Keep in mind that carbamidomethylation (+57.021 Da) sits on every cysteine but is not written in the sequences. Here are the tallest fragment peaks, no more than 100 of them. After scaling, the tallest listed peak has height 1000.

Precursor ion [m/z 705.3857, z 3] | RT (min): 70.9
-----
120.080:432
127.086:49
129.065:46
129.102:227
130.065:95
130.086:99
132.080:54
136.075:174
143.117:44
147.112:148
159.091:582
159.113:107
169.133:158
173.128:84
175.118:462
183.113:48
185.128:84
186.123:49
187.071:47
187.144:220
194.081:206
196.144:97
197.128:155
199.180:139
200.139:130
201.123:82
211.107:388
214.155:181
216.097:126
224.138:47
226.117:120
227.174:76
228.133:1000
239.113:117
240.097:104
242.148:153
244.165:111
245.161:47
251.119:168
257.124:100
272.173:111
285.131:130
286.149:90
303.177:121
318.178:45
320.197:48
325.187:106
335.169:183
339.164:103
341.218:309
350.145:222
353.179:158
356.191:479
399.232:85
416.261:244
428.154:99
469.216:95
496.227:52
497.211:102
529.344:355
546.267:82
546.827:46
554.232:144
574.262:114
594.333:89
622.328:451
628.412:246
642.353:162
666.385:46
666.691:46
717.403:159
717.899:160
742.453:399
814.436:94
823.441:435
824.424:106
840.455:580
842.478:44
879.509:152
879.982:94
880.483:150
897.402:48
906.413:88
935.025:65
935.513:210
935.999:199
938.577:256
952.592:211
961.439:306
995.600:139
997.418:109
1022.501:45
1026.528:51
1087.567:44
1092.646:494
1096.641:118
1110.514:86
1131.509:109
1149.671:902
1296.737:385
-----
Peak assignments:
mz,ion
175.118,y1
303.177,y2
416.261,y3
529.344,y4
628.412,y5
742.453,y6
938.577,y8
995.600,y9
1092.646,y10
546.827,y10++
1149.671,y11
1296.737,y12
717.403,y13++
823.441,y15++
879.982,y16++
228.133,b2
356.191,b3
1022.501,b9
286.149,y2-NH3
399.232,y3-NH3
211.107,b2-NH3
339.164,b3-NH3
200.139,a2
169.133,int. PV-CO
197.128,int. PV
199.180,int. IL-CO
214.155,int. QL-CO
227.174,int. IL
242.148,int. QL
257.124,int. QQ
285.131,int. HF
350.145,int. PN(deam)H
497.211,int. PN(deam)HF
554.232,int. PN(deam)HFG
120.080,immonium F
717.899,y13++ isotope
880.483,y16++ isotope
Suggested sequence: VQQLPN(deam)HFGPGPVNVILQR
P(correct): 95%
Chemical formula: C96H152N28O26
Mass error: -3.8 ppm
Share of listed intensity explained: 53%
Cleavages seen: 15 of 18
Taxon: Mus musculus
Residues the ladder does not order: V1-Q2, P5-N6, P12-V13

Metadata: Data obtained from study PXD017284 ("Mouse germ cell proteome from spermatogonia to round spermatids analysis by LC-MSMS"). Species sampled: Mus musculus. Experimental condition: material: male germ cells; fraction: fraction 5. The proteins had been digested by trypsin. Fragmentation by HCD; spectra measured on Q Exactive HF.